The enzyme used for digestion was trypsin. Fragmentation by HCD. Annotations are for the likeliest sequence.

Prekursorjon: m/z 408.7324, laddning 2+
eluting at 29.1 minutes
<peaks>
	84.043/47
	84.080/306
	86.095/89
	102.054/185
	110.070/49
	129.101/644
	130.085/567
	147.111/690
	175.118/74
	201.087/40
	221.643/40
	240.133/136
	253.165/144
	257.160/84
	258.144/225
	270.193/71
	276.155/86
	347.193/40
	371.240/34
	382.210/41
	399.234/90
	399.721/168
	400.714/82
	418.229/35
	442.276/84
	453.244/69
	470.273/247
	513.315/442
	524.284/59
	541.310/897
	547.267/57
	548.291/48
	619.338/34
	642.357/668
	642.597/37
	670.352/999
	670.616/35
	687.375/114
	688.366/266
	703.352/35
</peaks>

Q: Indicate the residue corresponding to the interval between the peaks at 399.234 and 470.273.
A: The separation is 71.039, consistent with alanine (A) at residue mass 71.037.

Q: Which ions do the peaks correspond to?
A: 147.111 = y1 +K | 276.155 = y2 +E | 347.193 = y3 +A | 418.229 = y4 +A | 547.267 = y5 +E | 270.193 = b2 +IR | 399.234 = b3 +E | 470.273 = b4 +A | 541.310 = b5 +A | 670.352 = b6 +E | 129.101 = y1-H2O | 130.085 = y1-NH3 | 258.144 = y2-H2O | 253.165 = b2-NH3 | 382.210 = b3-NH3 | 453.244 = b4-NH3 | 524.284 = b5-NH3 | 371.240 = a3 | 442.276 = a4 | 513.315 = a5 | 642.357 = a6 | 399.721 = precursor-H2O++ | 201.087 = EA internal | 84.043 = E-H2O immonium | 84.080 = K-NH3 immonium | 86.095 = L/I immonium | 102.054 = E immonium

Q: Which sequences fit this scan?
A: IREAAEK (confidence 0.99)

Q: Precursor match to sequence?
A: Compared with the calculated m/z (408.7323), the error amounts to +0.2 ppm.

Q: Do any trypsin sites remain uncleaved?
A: Total missed: 1 (after R2).